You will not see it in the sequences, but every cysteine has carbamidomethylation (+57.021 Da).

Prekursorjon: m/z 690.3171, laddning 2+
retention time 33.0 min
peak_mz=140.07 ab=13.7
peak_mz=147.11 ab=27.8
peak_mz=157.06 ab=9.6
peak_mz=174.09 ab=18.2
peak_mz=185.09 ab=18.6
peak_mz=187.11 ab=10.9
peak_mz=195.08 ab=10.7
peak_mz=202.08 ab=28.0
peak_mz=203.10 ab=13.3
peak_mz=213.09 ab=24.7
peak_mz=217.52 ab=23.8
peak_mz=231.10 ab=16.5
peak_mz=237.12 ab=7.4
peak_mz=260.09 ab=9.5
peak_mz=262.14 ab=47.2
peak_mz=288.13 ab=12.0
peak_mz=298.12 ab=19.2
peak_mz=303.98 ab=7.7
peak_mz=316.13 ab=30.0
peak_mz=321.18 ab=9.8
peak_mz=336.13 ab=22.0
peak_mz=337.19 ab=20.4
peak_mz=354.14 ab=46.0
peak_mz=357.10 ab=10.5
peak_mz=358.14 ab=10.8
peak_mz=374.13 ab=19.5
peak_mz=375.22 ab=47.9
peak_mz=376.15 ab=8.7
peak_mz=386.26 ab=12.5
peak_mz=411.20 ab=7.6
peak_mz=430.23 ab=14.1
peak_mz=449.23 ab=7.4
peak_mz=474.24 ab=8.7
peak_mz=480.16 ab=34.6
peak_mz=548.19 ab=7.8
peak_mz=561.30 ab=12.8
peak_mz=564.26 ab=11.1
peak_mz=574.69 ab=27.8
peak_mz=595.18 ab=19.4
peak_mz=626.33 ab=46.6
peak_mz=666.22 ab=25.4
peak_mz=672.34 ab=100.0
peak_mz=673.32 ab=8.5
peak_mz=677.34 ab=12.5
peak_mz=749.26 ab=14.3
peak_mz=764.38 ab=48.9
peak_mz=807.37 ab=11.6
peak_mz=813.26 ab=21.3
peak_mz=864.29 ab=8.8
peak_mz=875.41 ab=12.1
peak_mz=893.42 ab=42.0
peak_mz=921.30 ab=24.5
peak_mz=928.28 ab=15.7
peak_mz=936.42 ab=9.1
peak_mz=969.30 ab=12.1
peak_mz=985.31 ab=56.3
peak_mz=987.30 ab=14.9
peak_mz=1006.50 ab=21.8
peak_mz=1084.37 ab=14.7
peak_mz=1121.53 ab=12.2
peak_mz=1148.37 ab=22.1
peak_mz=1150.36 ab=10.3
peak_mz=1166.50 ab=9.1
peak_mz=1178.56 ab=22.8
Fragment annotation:
y1 +K	147.11
y3 +SS	321.18
y4 +Q	449.23
y5 +D	564.26
y6 +L	677.34
y7 +S	764.38
y8 +E	893.42
y9 +L	1006.50
y10 +D	1121.53
y11 +G	1178.56
b2 +NS	202.08
b4 +GD	374.13
y8-H2O	875.41
b4-NH3	357.10
a2	174.09
internal SGD	260.09
Proposed peptide: NSGDLESLDQSSK
Confidence in the match: 0.99
Close rivals: n/a
PTMs: none | Elemental formula: C54H90N16O26 | Calculated mass: 1378.6212 Da | Precursor error: -1.1 ppm | Intensity explained: 24% | Bonds covered: 10 of 12 | Neutral mass: 1378.620 Da | Residues the ladder does not order: N1-S2

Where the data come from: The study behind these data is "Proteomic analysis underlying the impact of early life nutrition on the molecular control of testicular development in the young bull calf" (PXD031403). Material from Bos taurus was analysed. Sample conditions: material: testes parenchyma. Proteins were digested with trypsin. Acquisition: HCD on Q Exactive.